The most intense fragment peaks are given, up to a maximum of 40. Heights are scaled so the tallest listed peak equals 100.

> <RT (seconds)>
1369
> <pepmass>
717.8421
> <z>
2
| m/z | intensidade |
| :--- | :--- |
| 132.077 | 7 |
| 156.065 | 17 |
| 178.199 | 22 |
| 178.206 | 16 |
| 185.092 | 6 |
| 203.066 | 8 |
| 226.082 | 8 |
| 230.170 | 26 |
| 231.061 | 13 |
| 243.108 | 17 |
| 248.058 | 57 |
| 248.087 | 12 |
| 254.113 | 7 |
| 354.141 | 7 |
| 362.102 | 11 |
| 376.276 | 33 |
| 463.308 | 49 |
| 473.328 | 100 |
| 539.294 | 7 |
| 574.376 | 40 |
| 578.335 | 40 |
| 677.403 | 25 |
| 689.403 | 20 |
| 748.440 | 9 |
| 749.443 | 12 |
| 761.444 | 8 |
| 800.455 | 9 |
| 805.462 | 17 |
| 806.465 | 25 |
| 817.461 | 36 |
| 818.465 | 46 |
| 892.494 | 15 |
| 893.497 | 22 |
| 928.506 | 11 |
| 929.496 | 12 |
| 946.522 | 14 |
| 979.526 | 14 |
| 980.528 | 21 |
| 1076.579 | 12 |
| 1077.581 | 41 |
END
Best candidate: DDQPSSGAVDSK[+229.1629] (confidence 0.90)
Elemental formula: C55[13C]4H96N15[15N]O25
Calculated mass: 1433.6837 Da
Precursor mass error: -9.8 ppm
Explained intensity: 30%
Observed mass: 1433.670 Da
Identified fragments: a2 (203.066), tag ion (230.170), b2 (231.061), y1 (376.276), y2 (463.308), y3 (578.335), y4 (677.403), y5 (748.440), y6 (805.462), y7 (892.494), y8 (979.526), y9 (1076.579)

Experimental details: Origin (species): Mus musculus. Conditions of this sample: run type: fraction series; material: liver; genotype: Hlcs floxed; time: 24 h fasted; tmt mix: eGFP-injected control and iCre-injected Hlcs liver knockout; fraction: 23. enzyme=trypsin. Acquisition details: instrument Orbitrap Fusion Lumos, fragmentation HCD.